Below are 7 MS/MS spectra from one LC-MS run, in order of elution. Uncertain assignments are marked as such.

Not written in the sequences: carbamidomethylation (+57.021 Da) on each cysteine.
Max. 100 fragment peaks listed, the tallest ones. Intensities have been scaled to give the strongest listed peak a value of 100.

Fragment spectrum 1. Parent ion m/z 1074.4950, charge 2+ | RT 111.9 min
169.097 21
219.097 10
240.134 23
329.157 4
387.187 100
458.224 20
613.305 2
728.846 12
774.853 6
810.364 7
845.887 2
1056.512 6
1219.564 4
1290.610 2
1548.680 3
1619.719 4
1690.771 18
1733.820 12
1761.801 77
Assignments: 219.097 -> y2; 387.187 -> y4; 458.224 -> y5; 329.157 -> b3; 613.305 -> b6; 1056.512 -> b11; 1219.564 -> b12; 1290.610 -> b13; 1548.680 -> b15; 774.853 -> b15++; 1619.719 -> b16; 810.364 -> b16++; 1690.771 -> b17; 845.887 -> b17++; 1761.801 -> b18; 169.097 -> internal AP; 240.134 -> internal AAP
Sequence: GRN(deam)NVAGGTEVYAEEAAAPAAE, 80%; GRNN(deam)VAGGTEVYAEEAAAPAAE, 5%
The fragments leave the site open.

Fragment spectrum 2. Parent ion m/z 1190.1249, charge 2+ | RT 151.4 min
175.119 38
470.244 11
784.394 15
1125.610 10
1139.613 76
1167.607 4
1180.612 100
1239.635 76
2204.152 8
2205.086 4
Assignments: 175.119 -> y1; 470.244 -> y4; 1139.613 -> y11; 784.394 -> b7; 1239.635 -> b12; 2204.152 -> b22; 1180.612 -> precursor-H2O++
Sequence: EALQRGEGVLADTGALVVETGHR via the M+1 peak, 60%

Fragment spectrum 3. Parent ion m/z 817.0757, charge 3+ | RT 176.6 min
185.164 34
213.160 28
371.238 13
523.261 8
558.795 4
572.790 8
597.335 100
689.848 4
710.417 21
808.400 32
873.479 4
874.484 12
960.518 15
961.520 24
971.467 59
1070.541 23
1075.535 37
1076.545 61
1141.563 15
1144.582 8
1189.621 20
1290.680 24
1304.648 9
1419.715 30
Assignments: 808.400 -> y8; 971.467 -> y9; 1070.541 -> y10; 1141.563 -> y11; 1304.648 -> y12; 523.261 -> b9++; 1144.582 -> b10; 572.790 -> b10++; 689.848 -> b12++
Sequence: AVVKHYTDMVYAVYSDSLSTAK via the M+1 peak, 75%; AVVKHYAEM(ox)VYAVYSDSLSTAK via the M+1 peak, 15%
Another sequence also explains some of the peaks.

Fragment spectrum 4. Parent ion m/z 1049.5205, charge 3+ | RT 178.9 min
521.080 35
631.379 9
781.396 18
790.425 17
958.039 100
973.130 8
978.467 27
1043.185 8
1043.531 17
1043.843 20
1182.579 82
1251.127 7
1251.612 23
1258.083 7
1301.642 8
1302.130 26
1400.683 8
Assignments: 631.379 -> y6; 790.425 -> y15++; 1182.579 -> y21++; 1251.127 -> y22++; 1301.642 -> y23++; 781.396 -> b7; 1043.185 -> precursor-NH3+++
Sequence: VLQAMTHPEWAWDVGVMGRPHDLGNISK via the M+2 peak, 60%

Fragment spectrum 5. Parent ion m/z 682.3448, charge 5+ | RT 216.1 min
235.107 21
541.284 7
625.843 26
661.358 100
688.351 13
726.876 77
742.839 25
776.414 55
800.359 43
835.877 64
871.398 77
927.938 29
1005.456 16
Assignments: 742.839 -> y13++; 800.359 -> y14++; 835.877 -> y15++; 871.398 -> y16++; 927.938 -> y17++; 625.843 -> b12++; 661.358 -> b13++; 726.876 -> b14++; 776.414 -> b15++
Sequence: TKLASHGLDLVDAMVIAADSTASDEKVAEYER via the M+2 peak, 90%
Chemical formula: C145H237N39O53S
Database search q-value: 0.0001

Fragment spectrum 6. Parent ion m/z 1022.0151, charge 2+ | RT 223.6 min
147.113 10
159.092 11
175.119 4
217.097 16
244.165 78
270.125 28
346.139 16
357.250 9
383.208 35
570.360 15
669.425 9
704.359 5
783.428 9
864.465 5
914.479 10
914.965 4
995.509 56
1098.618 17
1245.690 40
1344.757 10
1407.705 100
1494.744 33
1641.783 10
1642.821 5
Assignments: 147.113 -> y1; 783.428 -> y7; 995.509 -> y9; 1407.705 -> y13; 704.359 -> y13++; 1494.744 -> y14; 1641.783 -> y15; 270.125 -> b2-H2O; 383.208 -> b3-H2O; 159.092 -> imm. W
Sequence: WTLFSPSEVPDLHDLTGK via the M+1 peak, 90%
Chemical formula: C94H140N22O29
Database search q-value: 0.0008

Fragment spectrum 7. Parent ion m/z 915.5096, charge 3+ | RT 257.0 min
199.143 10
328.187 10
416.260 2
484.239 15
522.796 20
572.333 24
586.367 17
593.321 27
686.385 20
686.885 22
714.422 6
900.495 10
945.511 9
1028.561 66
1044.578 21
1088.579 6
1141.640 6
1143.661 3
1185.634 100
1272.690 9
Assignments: 1028.561 -> y10; 1141.640 -> y11; 1272.690 -> y12; 945.511 -> b10; 1044.578 -> b11; 522.796 -> b11++; 1143.661 -> b12; 572.333 -> b12++; 686.385 -> b14++; 1185.634 -> b24++; 199.143 -> internal VV; 328.187 -> internal VLD; 686.885 -> b14++ isotope
Sequence: LALAEHAPAAVVLDVMLPDGSGLELLK via the M+2 peak, 90%
Chemical formula: C124H208N30O37S
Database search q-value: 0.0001

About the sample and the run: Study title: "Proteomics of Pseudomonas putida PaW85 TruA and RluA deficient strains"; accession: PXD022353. The sample under study is from Pseudomonas putida KT2440. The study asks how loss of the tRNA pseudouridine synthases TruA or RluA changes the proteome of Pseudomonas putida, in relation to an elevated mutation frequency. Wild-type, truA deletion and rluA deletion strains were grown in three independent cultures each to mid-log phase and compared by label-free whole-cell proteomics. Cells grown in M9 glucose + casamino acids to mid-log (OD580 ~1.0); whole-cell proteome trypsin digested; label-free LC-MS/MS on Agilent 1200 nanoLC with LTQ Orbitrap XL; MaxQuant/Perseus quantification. Conditions of this sample: strain: PaW85 (KT2440 isogenic); material: whole cells; genotype: truA deletion; medium: M9 glucose + casamino acids; time: mid-log phase. Cleaved with trypsin. The data come from LTQ Orbitrap XL.